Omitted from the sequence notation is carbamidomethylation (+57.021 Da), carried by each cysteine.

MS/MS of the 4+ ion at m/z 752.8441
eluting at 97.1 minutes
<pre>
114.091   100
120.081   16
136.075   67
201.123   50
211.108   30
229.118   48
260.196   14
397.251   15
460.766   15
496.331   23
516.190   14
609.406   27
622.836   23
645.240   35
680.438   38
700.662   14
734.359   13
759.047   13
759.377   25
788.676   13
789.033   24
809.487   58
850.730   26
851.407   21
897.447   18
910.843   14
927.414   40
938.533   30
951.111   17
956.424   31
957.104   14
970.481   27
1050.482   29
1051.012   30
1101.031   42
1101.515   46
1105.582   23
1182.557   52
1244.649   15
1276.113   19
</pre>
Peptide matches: {"(ac)-VSDDGEYTCFFREDGSYEEALVHLK": 0.90}
Modified residues: acetylation on the N-terminus | Molecular formula: C132H190N32O47S | Theoretical neutral mass: 3007.3182 Da | Matched intensity: 74% | Backbone bonds with an ion: 16 of 24 | Protein: Butyrophilin subfamily 1 member A1 (BTN1A1, Q13410) | Protein positions: 116-140 | Protein's organism: Homo sapiens | Neutral mass: 3007.347 Da
Fragment assignments:
a1 114.091
immonium Y 136.075
y7 809.487
y19++ 1182.557
a2 201.123
b2 229.118
y18++ 1101.031
y23+++ 927.414
y6 680.438
b6 645.240
y24+++ 956.424
b2-H2O 211.108
y8 938.533
y17++ 1050.482
y16++ 970.481
y5 609.406
y21+++ 850.730
y4 496.331
immonium F 120.081
y8-H2O++ 460.766
y3 397.251
b15++ 910.843
b5 516.190
y17+++ 700.662
y2 260.196
y18+++ 734.359

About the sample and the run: The biological source of the sample is Homo sapiens. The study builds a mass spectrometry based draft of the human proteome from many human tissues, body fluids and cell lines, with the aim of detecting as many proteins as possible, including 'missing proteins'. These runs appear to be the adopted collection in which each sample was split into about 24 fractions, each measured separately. Digestion protease: trypsin. The fragments were produced by HCD.